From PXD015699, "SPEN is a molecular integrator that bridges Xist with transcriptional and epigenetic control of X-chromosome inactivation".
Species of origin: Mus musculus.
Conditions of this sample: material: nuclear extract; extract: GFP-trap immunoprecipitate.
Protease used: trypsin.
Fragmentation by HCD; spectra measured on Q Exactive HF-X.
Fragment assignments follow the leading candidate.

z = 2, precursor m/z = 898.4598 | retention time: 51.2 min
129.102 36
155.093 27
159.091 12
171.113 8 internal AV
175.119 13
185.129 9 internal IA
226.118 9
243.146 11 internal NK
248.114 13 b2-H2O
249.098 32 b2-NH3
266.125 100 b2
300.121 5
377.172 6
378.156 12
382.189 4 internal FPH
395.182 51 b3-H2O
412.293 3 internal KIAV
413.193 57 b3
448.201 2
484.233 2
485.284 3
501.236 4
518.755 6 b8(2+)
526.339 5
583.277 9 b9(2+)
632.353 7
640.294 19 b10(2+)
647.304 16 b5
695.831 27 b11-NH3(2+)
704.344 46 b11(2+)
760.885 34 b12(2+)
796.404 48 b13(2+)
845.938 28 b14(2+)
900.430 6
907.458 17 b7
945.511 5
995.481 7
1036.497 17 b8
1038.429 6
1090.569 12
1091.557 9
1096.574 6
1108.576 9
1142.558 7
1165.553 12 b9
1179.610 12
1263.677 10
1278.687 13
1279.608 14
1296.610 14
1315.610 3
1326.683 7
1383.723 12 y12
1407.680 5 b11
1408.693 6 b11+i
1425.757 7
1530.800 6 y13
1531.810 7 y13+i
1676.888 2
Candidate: HQFPHFLEENKIAVS [high, 99%]
Mods: none; Elemental formula: C83H122N22O23; Error: -0.2 ppm; Matched intensity: 67%; Bonds covered: 11 of 14; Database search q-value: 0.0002; Taxon: Mus musculus